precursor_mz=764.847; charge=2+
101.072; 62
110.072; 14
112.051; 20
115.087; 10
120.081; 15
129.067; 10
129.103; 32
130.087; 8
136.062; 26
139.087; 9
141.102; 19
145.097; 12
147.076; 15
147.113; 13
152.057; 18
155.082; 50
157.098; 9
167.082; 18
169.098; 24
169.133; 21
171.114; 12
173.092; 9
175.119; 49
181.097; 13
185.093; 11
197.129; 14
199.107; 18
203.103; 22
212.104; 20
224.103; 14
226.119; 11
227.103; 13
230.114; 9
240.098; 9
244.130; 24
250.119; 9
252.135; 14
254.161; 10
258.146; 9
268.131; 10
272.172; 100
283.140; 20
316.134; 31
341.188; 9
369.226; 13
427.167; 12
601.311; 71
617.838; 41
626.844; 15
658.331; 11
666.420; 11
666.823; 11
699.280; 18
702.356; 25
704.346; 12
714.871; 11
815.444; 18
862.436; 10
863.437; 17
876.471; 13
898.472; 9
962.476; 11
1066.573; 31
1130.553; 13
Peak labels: 175.119 y1 +R, 272.172 y2 +P, 699.280 y5 +PYS(+79.97), 173.092 b2 +AT, 254.161 y2-H2O, 341.188 y3-H3PO4, 601.311 y5-H3PO4, 702.356 y6-H3PO4, 815.444 y7-H3PO4, 962.476 y8-H3PO4, 1130.553 y10-H3PO4, 155.082 b2-H2O, 283.140 b3-H2O, 145.097 a2, 316.134 internal PAM(+15.99), 101.072 Q immonium
Proposed sequence: ATQPAM(+15.99)LTPYS(+79.97)PR (0.99)
PTMs: oxidation on M6 and phosphorylation on S11; Monoisotopic mass: 1527.6793 Da; Matched intensity: 41%; Bond coverage: 4 of 12; Measured neutral mass: 1527.679 Da

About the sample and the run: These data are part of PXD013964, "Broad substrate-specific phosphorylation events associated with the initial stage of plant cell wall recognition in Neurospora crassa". The sample was taken from Neurospora crassa. Data acquired on Q Exactive.